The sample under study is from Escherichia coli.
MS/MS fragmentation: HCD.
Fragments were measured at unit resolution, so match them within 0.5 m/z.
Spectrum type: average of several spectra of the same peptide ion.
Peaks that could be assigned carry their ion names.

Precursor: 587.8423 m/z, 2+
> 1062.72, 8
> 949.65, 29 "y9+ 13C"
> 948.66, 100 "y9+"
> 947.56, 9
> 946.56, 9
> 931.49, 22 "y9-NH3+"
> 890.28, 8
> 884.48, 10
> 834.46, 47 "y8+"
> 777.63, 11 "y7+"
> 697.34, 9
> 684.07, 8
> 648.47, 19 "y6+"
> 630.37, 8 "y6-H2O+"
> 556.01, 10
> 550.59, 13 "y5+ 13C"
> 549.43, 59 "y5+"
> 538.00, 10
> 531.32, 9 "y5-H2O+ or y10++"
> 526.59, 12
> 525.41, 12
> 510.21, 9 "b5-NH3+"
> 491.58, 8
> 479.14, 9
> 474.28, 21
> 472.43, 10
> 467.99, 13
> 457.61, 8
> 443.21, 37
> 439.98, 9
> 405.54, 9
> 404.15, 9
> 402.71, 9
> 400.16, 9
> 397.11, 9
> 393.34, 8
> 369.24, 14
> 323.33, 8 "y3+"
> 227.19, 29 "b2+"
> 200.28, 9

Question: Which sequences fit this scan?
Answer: IINGEVPEGL(+6.02)K
Certainty: very high, 99%